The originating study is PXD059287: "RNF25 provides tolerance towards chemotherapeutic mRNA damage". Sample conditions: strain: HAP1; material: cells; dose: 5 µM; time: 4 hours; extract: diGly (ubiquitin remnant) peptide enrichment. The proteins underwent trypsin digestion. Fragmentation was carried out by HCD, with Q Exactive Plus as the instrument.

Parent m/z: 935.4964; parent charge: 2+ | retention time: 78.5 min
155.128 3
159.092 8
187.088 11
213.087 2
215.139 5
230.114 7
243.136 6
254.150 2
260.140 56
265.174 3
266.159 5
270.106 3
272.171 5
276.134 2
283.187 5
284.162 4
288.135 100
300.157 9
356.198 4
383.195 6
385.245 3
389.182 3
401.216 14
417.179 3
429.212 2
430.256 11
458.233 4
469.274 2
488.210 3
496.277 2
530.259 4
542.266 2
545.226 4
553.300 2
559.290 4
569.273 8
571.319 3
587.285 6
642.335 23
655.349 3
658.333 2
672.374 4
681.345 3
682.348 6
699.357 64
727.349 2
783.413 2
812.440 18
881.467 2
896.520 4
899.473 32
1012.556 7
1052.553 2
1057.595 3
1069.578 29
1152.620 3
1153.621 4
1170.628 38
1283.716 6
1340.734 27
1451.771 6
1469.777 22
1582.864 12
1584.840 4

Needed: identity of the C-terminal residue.
The residue is lysine (K).

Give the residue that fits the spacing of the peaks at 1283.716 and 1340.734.
The two peaks differ by 57.018; this matches glycine (G), residue mass 57.021.

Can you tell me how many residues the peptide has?
A total of 17 residues.

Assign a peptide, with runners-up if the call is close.
TWIEGLTGLSIGPDFQK(+8)
ID confidence: 0.99

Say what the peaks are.
y1 = 155.128 | Imm-W = 159.092 | internal PD = 213.087 | internal LT = 215.139 | internal IE = 243.136 | a2 = 260.140 | y2-H2O = 265.174 | y2-NH3 = 266.159 | internal FQ = 276.134 | y2 = 283.187 | b2 = 288.135 | internal IEG = 300.157 | internal IGPD = 383.195 | internal LTGL = 385.245 | b3 = 401.216 | internal GPDF = 417.179 | internal WIE = 429.212 | y3 = 430.256 | b4 = 530.259 | a5 = 559.290 | b5-H2O = 569.273 | b5 = 587.285 | y5 = 642.335 | y6-H2O = 681.345 | y6 = 699.357 | b7-H2O = 783.413 | y7 = 812.440 | y8-H2O = 881.467 | y8 = 899.473 | y9 = 1012.556 | y10-NH3 = 1052.553 | y10 = 1069.578 | y11-H2O = 1152.620 | b11-H2O = 1153.621 | y11 = 1170.628 | y12 = 1283.716 | y13 = 1340.734 | y14-H2O = 1451.771 | y14 = 1469.777 | y15 = 1582.864

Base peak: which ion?
m/z 288.135 is labelled b2, which refers to the first 2 residues (TW), charge 1+.